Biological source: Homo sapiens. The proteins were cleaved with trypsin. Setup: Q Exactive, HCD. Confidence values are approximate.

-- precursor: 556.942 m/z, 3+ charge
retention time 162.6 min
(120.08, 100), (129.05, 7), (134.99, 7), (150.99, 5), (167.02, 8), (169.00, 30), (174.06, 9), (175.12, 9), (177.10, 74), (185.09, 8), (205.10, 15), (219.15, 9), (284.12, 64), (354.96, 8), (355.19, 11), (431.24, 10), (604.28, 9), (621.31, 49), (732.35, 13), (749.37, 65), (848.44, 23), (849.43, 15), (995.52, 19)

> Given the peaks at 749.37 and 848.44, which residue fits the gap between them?
Delta = 99.07; match: valine (V) (residue mass 99.07).

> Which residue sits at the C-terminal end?
Arginine, symbol R.

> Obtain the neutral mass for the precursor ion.
Multiplying (m/z − 1.00728) by 3 gives a neutral mass of 1667.804 Da.

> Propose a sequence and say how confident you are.
GFSPADVFVQW[+3.9949]QQR
Probability correct: 0.90

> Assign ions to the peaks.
[(120.08, "imm(F)"), (175.12, "y1"), (177.10, "a2"), (185.09, "internal SP"), (205.10, "b2"), (284.12, "internal PAD"), (431.24, "y3"), (604.28, "y4-NH3"), (621.31, "y4"), (732.35, "y5-NH3"), (749.37, "y5"), (848.44, "y6")]